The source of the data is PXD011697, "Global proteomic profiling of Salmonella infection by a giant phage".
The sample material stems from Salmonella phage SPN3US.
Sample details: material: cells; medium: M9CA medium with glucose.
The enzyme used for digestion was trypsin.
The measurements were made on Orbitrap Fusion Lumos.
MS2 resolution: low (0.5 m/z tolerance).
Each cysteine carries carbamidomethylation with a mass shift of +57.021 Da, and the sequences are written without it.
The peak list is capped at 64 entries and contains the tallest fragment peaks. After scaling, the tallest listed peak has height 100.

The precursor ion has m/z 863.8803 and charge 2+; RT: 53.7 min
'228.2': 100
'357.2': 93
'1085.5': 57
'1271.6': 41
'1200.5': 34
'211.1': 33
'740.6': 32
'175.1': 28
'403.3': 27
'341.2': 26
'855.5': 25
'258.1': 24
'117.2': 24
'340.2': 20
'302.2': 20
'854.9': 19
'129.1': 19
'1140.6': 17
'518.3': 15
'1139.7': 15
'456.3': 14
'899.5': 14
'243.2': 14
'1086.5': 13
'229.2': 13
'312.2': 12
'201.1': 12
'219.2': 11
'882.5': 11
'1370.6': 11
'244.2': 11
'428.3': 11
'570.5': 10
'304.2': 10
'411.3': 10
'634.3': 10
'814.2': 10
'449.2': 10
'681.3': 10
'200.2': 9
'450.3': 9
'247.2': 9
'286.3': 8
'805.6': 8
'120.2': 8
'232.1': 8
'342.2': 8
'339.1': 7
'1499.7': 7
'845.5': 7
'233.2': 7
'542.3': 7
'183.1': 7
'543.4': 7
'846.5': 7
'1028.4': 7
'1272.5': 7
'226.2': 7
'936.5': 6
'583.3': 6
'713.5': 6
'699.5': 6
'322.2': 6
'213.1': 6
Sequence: VQEVADGEW(+31.99)YDVER
Match probability: 85%
Runners-up: none close
Modifications: dioxidation on W9; Elemental formula: C74H107N19O29; Mass error: -1.3 ppm; Explained intensity: 58%; Backbone bonds with an ion: 12 of 13; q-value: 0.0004; Species: Salmonella phage; Neutral mass: 1725.746 Da; Residues the ladder does not order: V1-Q2
Interpreted peaks:
'228.2': 100 <b2>
'357.2': 93 <b3>
'1085.5': 57 <y8>
'1271.6': 41 <y10>
'1200.5': 34 <y9>
'211.1': 33 <b2-NH3>
'740.6': 32 <unknown>
'175.1': 28 <y1>
'403.3': 27 <y3>
'341.2': 26 <unknown>
'855.5': 25 <unknown>
'258.1': 24 <unknown>
'117.2': 24 <unknown>
'340.2': 20 <b3-NH3>
'302.2': 20 <unknown>
'854.9': 19 <precursor-H2O^2>
'129.1': 19 <unknown>
'1140.6': 17 <unknown>
'518.3': 15 <y4>
'1139.7': 15 <unknown>
'456.3': 14 <b4>
'899.5': 14 <y6>
'243.2': 14 <unknown>
'1086.5': 13 <y8 13C>
'229.2': 13 <unknown>
'312.2': 12 <unknown>
'201.1': 12 <unknown>
'219.2': 11 <unknown>
'882.5': 11 <y6-NH3>
'1370.6': 11 <y11>
'244.2': 11 <unknown>
'428.3': 11 <a4>
'570.5': 10 <unknown>
'304.2': 10 <y2>
'411.3': 10 <unknown>
'634.3': 10 <unknown>
'814.2': 10 <unknown>
'449.2': 10 <unknown>
'681.3': 10 <y5>
'200.2': 9 <a2>
'450.3': 9 <unknown>
'247.2': 9 <unknown>
'286.3': 8 <y2-H2O>
'805.6': 8 <y13-H2O^2>
'120.2': 8 <unknown>
'232.1': 8 <unknown>
'342.2': 8 <unknown>
'339.1': 7 <b3-H2O>
'1499.7': 7 <y12>
'845.5': 7 <unknown>
'233.2': 7 <unknown>
'542.3': 7 <unknown>
'183.1': 7 <unknown>
'543.4': 7 <unknown>
'846.5': 7 <unknown>
'1028.4': 7 <unknown>
'1272.5': 7 <y10 13C>
'226.2': 7 <unknown>
'936.5': 6 <unknown>
'583.3': 6 <unknown>
'713.5': 6 <unknown>
'699.5': 6 <b7>
'322.2': 6 <unknown>
'213.1': 6 <unknown>